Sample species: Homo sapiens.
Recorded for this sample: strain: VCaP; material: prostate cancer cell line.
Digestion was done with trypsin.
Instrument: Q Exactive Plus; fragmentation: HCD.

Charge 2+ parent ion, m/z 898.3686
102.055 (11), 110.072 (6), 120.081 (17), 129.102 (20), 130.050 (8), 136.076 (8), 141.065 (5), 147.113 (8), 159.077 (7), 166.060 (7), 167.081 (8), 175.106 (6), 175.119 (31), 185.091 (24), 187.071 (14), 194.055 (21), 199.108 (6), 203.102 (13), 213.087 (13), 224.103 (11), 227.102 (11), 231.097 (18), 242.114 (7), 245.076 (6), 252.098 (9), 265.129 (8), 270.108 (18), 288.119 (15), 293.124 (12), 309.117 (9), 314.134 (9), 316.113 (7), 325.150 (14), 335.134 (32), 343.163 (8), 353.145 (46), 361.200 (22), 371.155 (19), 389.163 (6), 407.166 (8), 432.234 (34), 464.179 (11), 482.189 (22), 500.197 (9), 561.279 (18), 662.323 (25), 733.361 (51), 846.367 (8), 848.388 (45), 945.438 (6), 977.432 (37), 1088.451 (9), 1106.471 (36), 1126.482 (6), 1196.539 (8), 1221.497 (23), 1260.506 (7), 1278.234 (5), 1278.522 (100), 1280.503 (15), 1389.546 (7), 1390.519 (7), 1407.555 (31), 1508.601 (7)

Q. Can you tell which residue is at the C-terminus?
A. R, that is, arginine.

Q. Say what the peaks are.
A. 175.119 is y(1), 361.200 is y(2), 432.234 is y(3), 561.279 is y(4), 662.323 is y(5), 733.361 is y(6), 848.388 is y(7), 977.432 is y(8), 1106.471 is y(9), 1221.497 is y(10), 1278.522 is y(11), 1407.555 is y(12), 1508.601 is y(13), 187.071 is b(2), 288.119 is b(3), 389.163 is b(4), 1088.451 is y(9)-H2O, 1260.506 is y(11)-H2O, 1389.546 is y(12)-H2O, 270.108 is b(3)-H2O, 371.155 is b(4)-H2O, 500.197 is b(5)-H2O, 102.055 is a(1), 159.077 is a(2), 175.106 is int(TT-CO), 185.091 is int(TT-H2O), 203.102 is int(TT), 213.087 is int(TE-H2O), 231.097 is int(TE), 245.076 is int(DE), 316.113 is int(EDA)

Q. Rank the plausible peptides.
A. EGTTEGDEEDATEAWR
Match confidence: secure